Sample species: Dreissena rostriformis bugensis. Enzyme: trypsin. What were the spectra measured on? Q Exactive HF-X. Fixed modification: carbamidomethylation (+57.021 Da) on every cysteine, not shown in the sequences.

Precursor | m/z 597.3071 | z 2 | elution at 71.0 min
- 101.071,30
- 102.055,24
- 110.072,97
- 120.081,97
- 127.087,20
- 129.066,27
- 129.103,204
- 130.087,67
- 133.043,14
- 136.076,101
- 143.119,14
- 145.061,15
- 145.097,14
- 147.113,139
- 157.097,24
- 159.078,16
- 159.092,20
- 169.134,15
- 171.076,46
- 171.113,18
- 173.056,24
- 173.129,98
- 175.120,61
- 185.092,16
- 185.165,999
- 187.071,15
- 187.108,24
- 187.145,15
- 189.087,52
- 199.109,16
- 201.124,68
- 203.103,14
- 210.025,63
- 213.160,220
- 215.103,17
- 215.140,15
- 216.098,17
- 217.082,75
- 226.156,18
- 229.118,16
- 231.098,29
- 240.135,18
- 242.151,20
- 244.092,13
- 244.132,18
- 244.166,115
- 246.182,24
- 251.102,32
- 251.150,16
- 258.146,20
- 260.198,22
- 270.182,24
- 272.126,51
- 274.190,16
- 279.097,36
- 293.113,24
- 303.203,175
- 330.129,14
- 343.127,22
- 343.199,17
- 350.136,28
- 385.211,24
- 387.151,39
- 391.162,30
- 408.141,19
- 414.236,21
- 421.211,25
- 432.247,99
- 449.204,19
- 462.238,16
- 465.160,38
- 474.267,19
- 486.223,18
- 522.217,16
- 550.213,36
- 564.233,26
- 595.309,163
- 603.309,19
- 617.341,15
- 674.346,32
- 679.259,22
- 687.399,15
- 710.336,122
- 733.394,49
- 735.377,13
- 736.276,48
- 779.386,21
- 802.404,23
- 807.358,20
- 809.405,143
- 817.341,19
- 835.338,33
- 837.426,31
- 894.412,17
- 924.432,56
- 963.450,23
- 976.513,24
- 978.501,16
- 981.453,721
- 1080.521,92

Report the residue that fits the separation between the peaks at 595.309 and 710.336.
The gap amounts to 115.027; the matching residue is aspartate (D) at residue mass 115.027.

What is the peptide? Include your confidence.
LVGDVDYEGVK
Confidence in the match: 0.99

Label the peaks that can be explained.
Imm-E = 102.055, y(1)-H2O+ = 129.103, y(1)-NH3+ = 130.087, Imm-Y = 136.076, GD-CO internal = 145.061, y(1)+ = 147.113, VG internal = 157.097, EG-CO internal = 159.078, GD internal = 173.056, a(2)+ = 185.165, EG internal = 187.071, DV-CO internal = 187.108, b(2)+ = 213.160, DV internal = 215.103, y(2)+ = 246.182, DY-CO internal = 251.102, b(3)+ = 270.182, VGD internal = 272.126, DY internal = 279.097, YE internal = 293.113, y(3)+ = 303.203, DVD internal = 330.129, YEG internal = 350.136, b(4)+ = 385.211, GDVD internal = 387.151, DYE internal = 408.141, y(4)-H2O+ = 414.236, y(4)+ = 432.247, YEGV internal = 449.204, DYEG internal = 465.160, y(5)+ = 595.309, y(6)+ = 710.336, y(7)+ = 809.405, y(8)+ = 924.432, y(9)-H2O+ = 963.450, y(9)+ = 981.453, y(10)+ = 1080.521

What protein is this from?
C-1-tetrahydrofolate synthase, cytoplasmic (DPMN_089028, A0A9D4KVM2, Dreissena polymorpha), residues 172 to 182.